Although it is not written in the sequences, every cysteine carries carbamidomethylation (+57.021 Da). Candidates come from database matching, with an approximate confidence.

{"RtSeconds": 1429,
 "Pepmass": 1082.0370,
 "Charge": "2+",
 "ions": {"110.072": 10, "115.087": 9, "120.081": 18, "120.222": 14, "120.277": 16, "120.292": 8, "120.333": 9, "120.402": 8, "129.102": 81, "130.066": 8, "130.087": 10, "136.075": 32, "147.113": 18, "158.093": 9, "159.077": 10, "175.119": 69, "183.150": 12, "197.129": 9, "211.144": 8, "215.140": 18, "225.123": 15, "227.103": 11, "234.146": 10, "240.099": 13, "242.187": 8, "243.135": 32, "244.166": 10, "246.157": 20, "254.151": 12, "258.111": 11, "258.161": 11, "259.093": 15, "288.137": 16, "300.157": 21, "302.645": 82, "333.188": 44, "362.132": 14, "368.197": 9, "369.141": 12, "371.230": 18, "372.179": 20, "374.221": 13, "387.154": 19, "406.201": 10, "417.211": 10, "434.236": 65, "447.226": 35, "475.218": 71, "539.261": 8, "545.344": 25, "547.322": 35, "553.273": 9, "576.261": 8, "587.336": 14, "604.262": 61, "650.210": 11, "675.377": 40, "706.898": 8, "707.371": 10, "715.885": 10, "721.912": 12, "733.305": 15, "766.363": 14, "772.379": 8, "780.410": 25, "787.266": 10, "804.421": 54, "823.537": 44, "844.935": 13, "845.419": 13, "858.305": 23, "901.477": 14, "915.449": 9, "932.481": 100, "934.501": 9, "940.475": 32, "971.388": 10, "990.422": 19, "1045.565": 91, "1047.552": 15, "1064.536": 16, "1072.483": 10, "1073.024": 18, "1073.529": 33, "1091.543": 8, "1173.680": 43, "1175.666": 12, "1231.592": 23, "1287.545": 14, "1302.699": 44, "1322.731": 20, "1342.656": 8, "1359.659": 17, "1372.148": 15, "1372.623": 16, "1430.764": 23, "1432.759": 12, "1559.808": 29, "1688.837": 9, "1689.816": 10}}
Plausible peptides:
1) (-17.03)-QSYLEEQEKLQEQITSAR	0.99
Mass error: +4.8 ppm | Explained intensity: 62% | Bonds covered: 15 of 17 | Source protein: Mg-protoporphyrin IX chelatase (LOC100826370, I1H168) | Organism: Brachypodium distachyon | Precursor neutral mass: 2162.059 Da
Peak labels:
932.481: y8
1045.565: y9
475.218: b4
175.119: y1
434.236: y4
604.262: b5
804.421: y7
1302.699: y11
333.188: y3
1173.680: y10
675.377: y6
547.322: y5
447.226: a4
1073.529: precursor-NH3++
136.075: imm Y
243.135: internal LE
1559.808: y13
780.410: y13++
1430.764: y12
1231.592: b10
246.157: y2
372.179: internal LEE
990.422: b8
387.154: internal EEQ
371.230: internal EKL
1073.024: precursor-H2O++
215.140: internal IT
1359.659: b11
259.093: internal EE
225.123: internal LE-H2O
733.305: b6
901.477: y15++
362.132: b3
587.336: y10++
844.935: y14++
240.099: internal EQ-H2O
369.141: internal EEQ-H2O
258.111: internal EQ
417.211: y4-NH3
406.201: internal YLE
707.371: y12-NH3++
159.077: internal SA
715.885: y12++
915.449: y8-NH3
1688.837: y14
158.093: y1-NH3
197.129: internal IT-H2O
242.187: internal KL

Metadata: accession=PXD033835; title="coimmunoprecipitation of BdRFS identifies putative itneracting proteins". The sample analysed here came from Brachypodium distachyon. Recorded for this sample: material: leaf; health: healthy; extract: co-immunoprecipitation eluate, in-gel trypsin digest. Proteins were cut into peptides with trypsin. Setup: Q Exactive HF, HCD.